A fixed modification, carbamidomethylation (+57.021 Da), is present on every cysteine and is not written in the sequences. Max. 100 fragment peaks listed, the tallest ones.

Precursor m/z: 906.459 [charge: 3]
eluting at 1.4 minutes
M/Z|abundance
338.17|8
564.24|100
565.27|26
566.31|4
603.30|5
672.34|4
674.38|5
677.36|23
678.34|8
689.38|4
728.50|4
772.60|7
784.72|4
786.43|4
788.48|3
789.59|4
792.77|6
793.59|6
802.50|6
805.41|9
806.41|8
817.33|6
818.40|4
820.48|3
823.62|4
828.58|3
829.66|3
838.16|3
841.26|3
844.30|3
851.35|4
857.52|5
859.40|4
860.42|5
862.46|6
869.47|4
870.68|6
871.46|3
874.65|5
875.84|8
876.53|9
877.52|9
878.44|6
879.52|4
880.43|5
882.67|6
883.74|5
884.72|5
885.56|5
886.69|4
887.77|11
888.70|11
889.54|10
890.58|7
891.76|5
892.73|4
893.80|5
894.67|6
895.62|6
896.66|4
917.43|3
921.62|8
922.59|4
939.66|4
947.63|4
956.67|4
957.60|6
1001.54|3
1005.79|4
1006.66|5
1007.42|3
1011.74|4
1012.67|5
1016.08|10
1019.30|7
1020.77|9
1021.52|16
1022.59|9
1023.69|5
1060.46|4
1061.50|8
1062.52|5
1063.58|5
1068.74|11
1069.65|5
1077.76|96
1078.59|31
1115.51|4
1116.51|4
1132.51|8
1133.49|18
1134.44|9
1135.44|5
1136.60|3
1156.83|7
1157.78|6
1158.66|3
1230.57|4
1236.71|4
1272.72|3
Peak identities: 338.17 y2, 564.24 y4, 565.27 y4 isotope, 677.36 y5, 678.34 y5 isotope, 805.41 y6, 817.33 b7, 818.40 b7 isotope, 876.53 y7, 921.62 b17^2+, 1020.77 b19^2+, 1061.50 y9, 1062.52 y9 isotope, 1068.74 b20-H2O^2+, 1077.76 b20^2+, 1115.51 b10-H2O, 1116.51 b10-NH3, 1133.49 b10, 1134.44 b10 isotope, 1230.57 b11
Interpretation: LYQ[Deamidated]PQDATTNPSLILNAAQIPEYR
Confidence in the match: 45%
Close rivals: LYQPQ[Deamidated]DATTNPSLILNAAQIPEYR - 45%
Localization is not certain.

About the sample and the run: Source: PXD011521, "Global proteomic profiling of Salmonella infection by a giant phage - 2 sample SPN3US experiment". Proteolytic enzyme: trypsin. The mass spectrometer was LTQ Orbitrap Velos. Fragment m/z values are accurate only to about 0.5.